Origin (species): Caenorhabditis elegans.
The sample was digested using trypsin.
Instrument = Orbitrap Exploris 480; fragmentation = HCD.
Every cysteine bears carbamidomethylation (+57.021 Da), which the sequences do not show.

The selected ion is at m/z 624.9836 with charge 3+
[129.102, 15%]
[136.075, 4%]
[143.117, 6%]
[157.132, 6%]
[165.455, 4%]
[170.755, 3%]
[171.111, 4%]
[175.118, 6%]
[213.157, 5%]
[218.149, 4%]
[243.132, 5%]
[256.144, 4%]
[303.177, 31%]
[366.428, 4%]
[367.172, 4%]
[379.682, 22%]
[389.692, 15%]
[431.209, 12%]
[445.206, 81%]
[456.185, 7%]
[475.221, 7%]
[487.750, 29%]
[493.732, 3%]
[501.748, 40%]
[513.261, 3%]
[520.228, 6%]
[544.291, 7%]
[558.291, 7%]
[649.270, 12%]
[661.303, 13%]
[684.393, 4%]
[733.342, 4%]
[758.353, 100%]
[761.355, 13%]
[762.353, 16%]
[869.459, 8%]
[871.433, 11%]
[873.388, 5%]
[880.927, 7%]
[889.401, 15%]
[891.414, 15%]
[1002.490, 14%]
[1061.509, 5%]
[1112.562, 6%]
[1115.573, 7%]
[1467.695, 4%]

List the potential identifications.
IGVCHGHQIIPWGDQR [very strong]

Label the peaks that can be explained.
y(1) (175.118), y(2) (303.177), y(4) (475.221), y(5) (661.303), y(6) (758.353), y(6)++ (379.682), y(7) (871.433), b(2) (171.111), b(7) (761.355), b(8) (889.401), b(8)++ (445.206), b(9) (1002.490), b(9)++ (501.748), b(10) (1115.573), b(10)++ (558.291), a(2) (143.117), PWGD internal (456.185)

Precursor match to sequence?
+4.1 ppm, based on a calculated m/z of 624.9810.

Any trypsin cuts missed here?
No site was missed.

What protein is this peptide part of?
Vacuolar protein sorting-associated protein 29 (vps-29, Q86D99), residues 87 to 102.